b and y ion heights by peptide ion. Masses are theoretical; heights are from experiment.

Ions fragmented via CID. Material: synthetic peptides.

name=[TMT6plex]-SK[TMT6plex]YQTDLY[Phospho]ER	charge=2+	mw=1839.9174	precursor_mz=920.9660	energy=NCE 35
                 peak_mz    RelativeIntensity [%]               annotation
                 304.162                        2                       y2
                 533.818                        1                     b5^2
                 547.191                        6                       y3
                 591.332                       11                     b6^2
                 647.874                        7                     b7^2
                 660.275                       93                       y4
                 674.460                       14                       b2
                 762.868                        6                     y9^2
                 769.389                        3                     b8^2
                 775.302                       10                       y5
                 833.910                       17                     b9^2
                 837.523                       13                       b3
                 876.350                       15                       y6
                 965.582                       16                       b4
                1004.408                        1                       y7
                1066.630                        6                       b5
                1167.472                       12                       y8
                1181.657                      100                       b6
                1294.741                        7                       b7
                1537.770                        1                       b8
                1666.813                       14                       b9

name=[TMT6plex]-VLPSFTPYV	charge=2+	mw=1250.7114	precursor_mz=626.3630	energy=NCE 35
                 peak_mz    RelativeIntensity [%]               annotation
                 281.150                        3                       y2
                 329.239                        2                       b1
                 378.202                       68                       y3
                 442.323                        8                       b2
                 479.250                       10                       y4
                 539.375                        1                       b3
                 773.476                       10                       b5
                 810.403                        3                       y7
                 874.524                      100                       b6

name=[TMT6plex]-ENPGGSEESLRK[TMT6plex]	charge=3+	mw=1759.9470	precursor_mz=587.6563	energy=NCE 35
                 peak_mz    RelativeIntensity [%]               annotation
                 188.642                        1                     y1^2
                 323.234                        5                     y3^2
                 359.213                       28                       b1
                 366.750                       78                     y4^2
                 376.276                       45                       y1
                 431.271                       76                     y5^2
                 473.256                       54                       b2
                 495.793                        2                     y6^2
                 532.377                        4                       y2
                 539.309                        7                     y7^2
                 567.819                       13                     y8^2
                 570.308                       32                       b3
                 596.330                        9                     y9^2
                 627.330                       12                       b4
                 644.857                       90                    y10^2
                 645.461                       13                       y3
                 684.351                       16                       b5
                 693.347                       20                    b11^2
                 701.878                      100                    y11^2
                 732.493                        4                       y4
                 771.383                       12                       b6
                 861.536                        1                       y5
                 900.426                       45                       b7
                1029.469                       24                       b8
                1077.610                        1                       y7
                1116.501                        2                       b9
                1134.632                        1                       y8
                1229.585                        2                      b10
                1288.706                        2                      y10

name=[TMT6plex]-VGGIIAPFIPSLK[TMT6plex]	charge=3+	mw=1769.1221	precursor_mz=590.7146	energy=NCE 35
                 peak_mz    RelativeIntensity [%]               annotation
                 329.239                        2                       b1
                 337.226                       70                     y4^2
                 376.276                       30                       y1
                 393.768                        6                     y5^2
                 489.360                       11                       y2
                 515.829                       20                     y7^2
                 551.347                        4                     y8^2
                 556.366                        4                       b4
                 576.392                       13                       y3
                 669.450                        4                       b5
                 673.445                      100                       y4
                 740.487                       22                       b6
                 984.608                       11                       b8
                1030.650                        2                       y7
                1097.692                       24                       b9